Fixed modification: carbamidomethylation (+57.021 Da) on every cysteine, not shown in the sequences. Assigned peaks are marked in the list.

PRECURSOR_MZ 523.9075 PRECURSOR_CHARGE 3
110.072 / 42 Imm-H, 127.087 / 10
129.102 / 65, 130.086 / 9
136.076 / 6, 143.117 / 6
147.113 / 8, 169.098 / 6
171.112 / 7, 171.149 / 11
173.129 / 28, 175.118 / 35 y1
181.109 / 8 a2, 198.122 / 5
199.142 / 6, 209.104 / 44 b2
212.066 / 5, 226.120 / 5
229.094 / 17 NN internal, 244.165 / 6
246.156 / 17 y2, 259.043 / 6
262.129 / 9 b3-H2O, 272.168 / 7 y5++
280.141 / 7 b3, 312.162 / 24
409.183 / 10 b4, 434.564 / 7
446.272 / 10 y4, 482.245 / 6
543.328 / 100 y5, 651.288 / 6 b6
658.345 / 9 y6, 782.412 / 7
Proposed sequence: HAAEQNNM(+15.99)DPSIAR
Conf.: high
Next best: nothing close
Formula: C62H100N22O24S
Calculated mass: 1568.7002 Da
Mass error: +0.3 ppm
Cleavages seen: 9 of 13
Neutral mass: 1568.701 Da
Stretches of unproven order: H1-A2, Q5-N6, N7-M8, S11-I12

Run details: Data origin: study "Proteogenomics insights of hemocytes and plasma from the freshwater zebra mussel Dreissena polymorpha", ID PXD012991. Species sampled: Dreissena polymorpha. Proteins run briefly into SDS-PAGE, excised as a single band, trypsin digested; peptides analysed by LC-MS/MS on a Q Exactive HF. The digest was prepared with trypsin.